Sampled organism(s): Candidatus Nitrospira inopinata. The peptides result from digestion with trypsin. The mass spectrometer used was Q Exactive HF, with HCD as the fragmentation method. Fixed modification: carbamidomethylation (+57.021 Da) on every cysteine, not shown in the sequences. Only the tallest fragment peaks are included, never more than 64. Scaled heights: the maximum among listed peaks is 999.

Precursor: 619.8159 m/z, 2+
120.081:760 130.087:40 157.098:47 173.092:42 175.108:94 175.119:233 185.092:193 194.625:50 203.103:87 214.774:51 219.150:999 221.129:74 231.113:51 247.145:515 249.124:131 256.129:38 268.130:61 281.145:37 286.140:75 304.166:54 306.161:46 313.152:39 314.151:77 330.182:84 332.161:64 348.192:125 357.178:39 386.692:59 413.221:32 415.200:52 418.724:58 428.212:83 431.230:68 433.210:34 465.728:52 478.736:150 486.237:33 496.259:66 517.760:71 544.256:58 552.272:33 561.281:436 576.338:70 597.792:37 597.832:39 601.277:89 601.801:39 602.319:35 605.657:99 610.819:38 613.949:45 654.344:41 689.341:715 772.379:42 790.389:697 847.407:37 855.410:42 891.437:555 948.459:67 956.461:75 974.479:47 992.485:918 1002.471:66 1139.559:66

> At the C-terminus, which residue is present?
Arginine [R].

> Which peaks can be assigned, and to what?
175.119 → y(1)
306.161 → y(2)
561.281 → y(5)
689.341 → y(7)
790.389 → y(8)
891.437 → y(9)
992.485 → y(10)
1139.559 → y(11)
247.145 → b(2)
348.192 → b(3)
544.256 → y(5)-NH3
601.277 → y(6)-NH3
772.379 → y(8)-H2O
386.692 → y(8)-H2O++
974.479 → y(10)-H2O
330.182 → b(3)-H2O
431.230 → b(4)-H2O
219.150 → a(2)
173.092 → internal TA
175.108 → internal TT-CO
185.092 → internal TT-H2O
203.103 → internal TT
221.129 → internal FT-CO
231.113 → internal FT-H2O
249.124 → internal FT
256.129 → internal PGT
313.152 → internal GPGT
120.081 → imm F

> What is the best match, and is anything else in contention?
VFTTTAGPGTMR
Conf.: almost certain, 99%

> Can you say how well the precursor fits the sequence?
The calculated m/z is 619.8135, so the error is +3.8 ppm.

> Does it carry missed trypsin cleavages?
Missed sites: 0.